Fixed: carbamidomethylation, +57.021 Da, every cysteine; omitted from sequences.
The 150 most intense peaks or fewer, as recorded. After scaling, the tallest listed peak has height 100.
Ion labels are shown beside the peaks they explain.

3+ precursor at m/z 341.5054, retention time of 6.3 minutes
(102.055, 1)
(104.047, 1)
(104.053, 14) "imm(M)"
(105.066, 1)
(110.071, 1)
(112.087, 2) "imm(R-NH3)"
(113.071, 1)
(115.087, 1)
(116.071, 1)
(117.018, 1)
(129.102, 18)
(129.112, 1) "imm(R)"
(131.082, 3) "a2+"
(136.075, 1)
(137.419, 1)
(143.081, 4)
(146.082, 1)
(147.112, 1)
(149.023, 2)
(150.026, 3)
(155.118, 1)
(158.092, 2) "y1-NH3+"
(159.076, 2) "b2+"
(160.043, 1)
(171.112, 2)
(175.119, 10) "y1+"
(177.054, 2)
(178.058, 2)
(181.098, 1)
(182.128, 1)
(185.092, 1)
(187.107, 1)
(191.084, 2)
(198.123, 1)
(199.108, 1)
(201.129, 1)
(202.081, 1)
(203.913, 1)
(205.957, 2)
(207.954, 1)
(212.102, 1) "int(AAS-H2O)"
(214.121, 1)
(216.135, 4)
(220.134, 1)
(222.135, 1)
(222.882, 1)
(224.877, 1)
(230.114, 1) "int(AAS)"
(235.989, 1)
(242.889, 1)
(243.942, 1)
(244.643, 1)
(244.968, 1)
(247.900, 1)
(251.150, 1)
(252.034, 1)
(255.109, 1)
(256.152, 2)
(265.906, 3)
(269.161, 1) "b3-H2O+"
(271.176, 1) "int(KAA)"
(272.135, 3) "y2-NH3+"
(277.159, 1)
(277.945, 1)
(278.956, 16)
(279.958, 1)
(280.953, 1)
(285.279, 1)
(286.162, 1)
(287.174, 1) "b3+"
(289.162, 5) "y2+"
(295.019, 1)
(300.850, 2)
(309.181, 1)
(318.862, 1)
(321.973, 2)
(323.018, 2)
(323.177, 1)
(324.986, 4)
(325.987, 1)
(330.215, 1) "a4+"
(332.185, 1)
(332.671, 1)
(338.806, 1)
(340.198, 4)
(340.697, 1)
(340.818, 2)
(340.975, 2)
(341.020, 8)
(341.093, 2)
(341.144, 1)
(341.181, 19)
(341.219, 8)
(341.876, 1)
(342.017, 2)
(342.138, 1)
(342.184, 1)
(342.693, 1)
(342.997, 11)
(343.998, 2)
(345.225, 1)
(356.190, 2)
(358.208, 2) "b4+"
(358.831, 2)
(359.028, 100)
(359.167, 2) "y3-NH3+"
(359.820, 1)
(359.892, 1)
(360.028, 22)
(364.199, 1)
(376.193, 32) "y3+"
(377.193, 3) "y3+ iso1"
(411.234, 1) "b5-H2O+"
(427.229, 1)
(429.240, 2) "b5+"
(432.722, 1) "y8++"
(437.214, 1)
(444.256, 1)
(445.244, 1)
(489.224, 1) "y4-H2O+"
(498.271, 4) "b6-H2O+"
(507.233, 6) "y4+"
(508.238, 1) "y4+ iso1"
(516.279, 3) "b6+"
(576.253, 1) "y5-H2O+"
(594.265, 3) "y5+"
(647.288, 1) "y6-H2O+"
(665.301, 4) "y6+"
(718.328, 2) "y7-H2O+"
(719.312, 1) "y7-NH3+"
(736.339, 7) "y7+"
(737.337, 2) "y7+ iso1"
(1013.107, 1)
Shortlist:
1. ASKAASMSNR, firm, 99%
Modified residues: none
Chemical formula: C39H71N15O15S
Share of listed intensity explained: 28%
Protein match: A-kinase anchor protein 4 (AKAP4, Q5JQC9)
Protein positions: 660-669
Species: Homo sapiens

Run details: Sampled organism(s): Homo sapiens. The sample: material: ejaculated spermatozoa. For digestion, trypsin was used. Fragmentation was done with HCD.